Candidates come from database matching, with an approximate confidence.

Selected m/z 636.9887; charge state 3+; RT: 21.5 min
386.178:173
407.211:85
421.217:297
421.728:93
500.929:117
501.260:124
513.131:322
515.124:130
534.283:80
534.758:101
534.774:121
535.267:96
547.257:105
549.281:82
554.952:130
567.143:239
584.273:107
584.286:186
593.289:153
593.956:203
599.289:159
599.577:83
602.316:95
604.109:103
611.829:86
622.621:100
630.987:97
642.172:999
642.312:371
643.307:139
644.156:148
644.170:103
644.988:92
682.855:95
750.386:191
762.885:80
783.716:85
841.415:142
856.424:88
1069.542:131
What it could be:
  RGGDPTKEPEPVVHYDI, 90%
Mods: none
Theoretical neutral mass: 1907.9377 Da
Error: +3.4 ppm
Bonds covered: 7 of 16
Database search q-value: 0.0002
Species: Mus musculus
Observed mass: 1907.944 Da
Peaks accounted for:
386.178:173 b4
407.211:85 unknown
421.217:297 b8++
421.728:93 y7++
500.929:117 unknown
501.260:124 unknown
513.131:322 unknown
515.124:130 unknown
534.283:80 unknown
534.758:101 unknown
534.774:121 y9++
535.267:96 unknown
547.257:105 y4
549.281:82 unknown
554.952:130 unknown
567.143:239 unknown
584.273:107 b6
584.286:186 unknown
593.289:153 unknown
593.956:203 unknown
599.289:159 y10++
599.577:83 unknown
602.316:95 unknown
604.109:103 unknown
611.829:86 unknown
622.621:100 unknown
630.987:97 precursor-H2O+++
642.172:999 unknown
642.312:371 unknown
643.307:139 unknown
644.156:148 unknown
644.170:103 unknown
644.988:92 unknown
682.855:95 unknown
750.386:191 b14++
762.885:80 unknown
783.716:85 unknown
841.415:142 b8
856.424:88 unknown
1069.542:131 unknown

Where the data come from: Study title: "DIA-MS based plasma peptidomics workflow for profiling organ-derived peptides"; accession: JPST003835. This sample is of Mus musculus origin. Recorded for this sample: material: liver; extract: endogenous peptide extract. Enzyme: none (no digestion step). Instrument | timsTOF HT.